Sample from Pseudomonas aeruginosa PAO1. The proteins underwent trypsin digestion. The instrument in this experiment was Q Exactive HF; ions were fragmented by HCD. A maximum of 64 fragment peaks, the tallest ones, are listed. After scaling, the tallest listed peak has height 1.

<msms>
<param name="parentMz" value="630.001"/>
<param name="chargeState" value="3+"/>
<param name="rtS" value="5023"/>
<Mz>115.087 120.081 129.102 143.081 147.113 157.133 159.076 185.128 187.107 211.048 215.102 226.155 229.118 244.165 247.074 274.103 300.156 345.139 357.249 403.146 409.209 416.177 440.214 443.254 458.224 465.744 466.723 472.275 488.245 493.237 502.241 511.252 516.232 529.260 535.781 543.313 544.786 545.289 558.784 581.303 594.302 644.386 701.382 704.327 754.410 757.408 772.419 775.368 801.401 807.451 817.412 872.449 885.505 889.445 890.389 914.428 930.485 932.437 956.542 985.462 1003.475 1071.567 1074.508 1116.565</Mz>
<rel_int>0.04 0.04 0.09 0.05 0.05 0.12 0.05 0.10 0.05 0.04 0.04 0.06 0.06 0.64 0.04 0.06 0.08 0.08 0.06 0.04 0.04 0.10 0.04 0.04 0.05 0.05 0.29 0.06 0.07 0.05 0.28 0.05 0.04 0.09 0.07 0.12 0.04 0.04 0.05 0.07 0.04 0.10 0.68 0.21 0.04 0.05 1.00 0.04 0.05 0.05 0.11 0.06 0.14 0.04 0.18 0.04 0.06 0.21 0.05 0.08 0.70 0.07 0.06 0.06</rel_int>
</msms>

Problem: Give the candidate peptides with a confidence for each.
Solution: MN[Deamidated]KSELIDAIAASADIPK
Reliability: 0.98

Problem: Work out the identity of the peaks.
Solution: y1 147.113, y2 244.165, y3 357.249, y4 472.275, y5 543.313, y7 701.382, y8 772.419, y9 885.505, y9++ 443.254, y10 956.542, y11 1071.567, y15++ 757.408, b2 247.074, b6 704.327, b7 817.412, b7++ 409.209, b8 932.437, b8++ 466.723, b9 1003.475, b9++ 502.241, b10 1116.565, b10++ 558.784, b11++ 594.302, y1-H2O 129.102, y2-H2O 226.155, y8-H2O 754.410, b8-H2O 914.428, b9-H2O 985.462, b9-H2O++ 493.237, AA-CO internal 115.087, AA internal 143.081, AI-CO internal 157.133, AS internal 159.076, AI internal 185.128, ID internal 229.118, SAD internal 274.103, IDA internal 300.156, ASAD internal 345.139